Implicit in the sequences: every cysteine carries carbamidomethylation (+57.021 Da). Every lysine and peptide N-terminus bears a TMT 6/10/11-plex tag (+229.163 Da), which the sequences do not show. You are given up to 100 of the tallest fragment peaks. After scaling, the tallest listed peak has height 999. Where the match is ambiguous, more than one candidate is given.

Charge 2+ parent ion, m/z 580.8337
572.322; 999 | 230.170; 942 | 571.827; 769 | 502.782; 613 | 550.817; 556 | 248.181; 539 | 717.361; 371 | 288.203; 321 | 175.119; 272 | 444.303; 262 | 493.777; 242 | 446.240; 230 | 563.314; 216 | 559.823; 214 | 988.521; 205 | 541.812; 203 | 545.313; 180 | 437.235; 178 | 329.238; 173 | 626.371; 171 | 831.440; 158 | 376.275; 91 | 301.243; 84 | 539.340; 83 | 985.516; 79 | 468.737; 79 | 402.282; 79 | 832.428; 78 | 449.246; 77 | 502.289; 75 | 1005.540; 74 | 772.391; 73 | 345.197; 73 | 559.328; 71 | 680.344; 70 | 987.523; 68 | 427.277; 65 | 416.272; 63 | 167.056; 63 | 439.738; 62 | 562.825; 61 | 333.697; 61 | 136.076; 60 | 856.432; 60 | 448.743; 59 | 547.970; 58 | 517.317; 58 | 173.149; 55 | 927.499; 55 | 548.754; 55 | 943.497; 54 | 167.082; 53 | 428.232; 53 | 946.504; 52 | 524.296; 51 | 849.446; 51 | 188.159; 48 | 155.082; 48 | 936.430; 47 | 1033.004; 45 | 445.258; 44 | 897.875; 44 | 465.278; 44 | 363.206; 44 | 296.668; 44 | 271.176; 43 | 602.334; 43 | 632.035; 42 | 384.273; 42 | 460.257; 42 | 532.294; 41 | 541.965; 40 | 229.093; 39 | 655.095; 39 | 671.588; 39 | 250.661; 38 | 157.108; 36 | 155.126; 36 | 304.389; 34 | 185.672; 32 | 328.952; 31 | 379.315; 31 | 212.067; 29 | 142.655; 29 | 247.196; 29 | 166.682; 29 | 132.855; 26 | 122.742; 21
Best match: VSEGDRLR (99%)
Monoisotopic mass: 1159.6512 Da; Share of listed intensity explained: 47%; Backbone bonds with an ion: 7 of 7; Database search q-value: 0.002; Protein's organism: Homo sapiens; Residues the ladder does not order: none
Fragment annotation:
y1 +R	175.12
y2 +L	288.20
y3 +R	444.30
y4 +D	559.33
y7 +SEG	832.43
b1 +V	329.24
b2 +S	416.27
b3 +E	545.31
b4 +G	602.33
b5 +D	717.36
b6++ +R	437.24
b7++ +L	493.78
y1-H2O	157.11
y2-NH3	271.18
y3-NH3	427.28
b6-NH3	856.43
b6-H2O++	428.23
a1	301.24
a3	517.32
parent-H2O++	571.83
parent-NH3++	572.32
whole tag	230.17

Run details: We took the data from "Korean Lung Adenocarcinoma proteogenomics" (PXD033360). The sample was sourced from Homo sapiens. Recorded for this sample: material: lung tissue; clinical group: never-smoker lung adenocarcinoma without EGFR or ALK alteration; extract: tryptic peptides, high-pH reversed-phase fraction, global proteome; fraction: 21. The proteins had been digested by trypsin. Data were collected with HCD fragmentation on Q Exactive.